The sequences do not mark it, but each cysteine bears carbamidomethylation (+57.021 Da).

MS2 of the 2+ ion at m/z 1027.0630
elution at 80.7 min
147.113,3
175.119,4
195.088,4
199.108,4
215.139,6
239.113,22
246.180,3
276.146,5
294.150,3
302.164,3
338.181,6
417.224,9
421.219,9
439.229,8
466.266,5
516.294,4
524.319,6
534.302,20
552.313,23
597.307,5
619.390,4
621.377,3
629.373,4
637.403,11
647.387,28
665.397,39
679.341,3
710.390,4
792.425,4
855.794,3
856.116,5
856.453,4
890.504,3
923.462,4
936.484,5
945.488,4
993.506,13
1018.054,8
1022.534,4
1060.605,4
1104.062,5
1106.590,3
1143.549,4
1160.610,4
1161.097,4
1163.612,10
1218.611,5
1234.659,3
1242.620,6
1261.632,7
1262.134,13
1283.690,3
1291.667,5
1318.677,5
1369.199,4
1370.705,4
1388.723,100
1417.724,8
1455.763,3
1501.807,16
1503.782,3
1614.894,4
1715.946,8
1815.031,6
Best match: HTVTLLPGAGIGPELMGYVK
ID confidence: confident
Error: +1.8 ppm
Share of listed intensity explained: 71%
Organism: Nasonia vitripennis
What each peak is:
- y1, 147.11
- internal-TL, 215.14
- b2, 239.11
- y2, 246.18
- b3, 338.18
- b4-H2O, 421.22
- b4, 439.23
- y4, 466.27
- a5, 524.32
- b5-H2O, 534.30
- b5, 552.31
- y5, 597.31
- a6, 637.40
- b6-H2O, 647.39
- b6, 665.40
- y6, 710.39
- b9, 890.50
- y8, 936.48
- y9, 993.51
- precursor-H2O^2, 1018.05
- b11, 1060.61
- y10, 1106.59
- y11, 1163.61
- y12, 1234.66
- y13, 1291.67
- y14-H2O, 1370.71
- y14, 1388.72
- y15, 1501.81
- y16, 1614.89
- y17, 1715.95

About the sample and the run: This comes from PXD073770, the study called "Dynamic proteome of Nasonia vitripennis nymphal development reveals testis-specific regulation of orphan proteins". organism=Nasonia vitripennis. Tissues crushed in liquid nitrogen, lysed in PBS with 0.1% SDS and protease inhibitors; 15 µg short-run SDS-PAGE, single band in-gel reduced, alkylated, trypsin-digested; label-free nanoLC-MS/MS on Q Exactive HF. Protease: trypsin. Instrument: Q Exactive HF.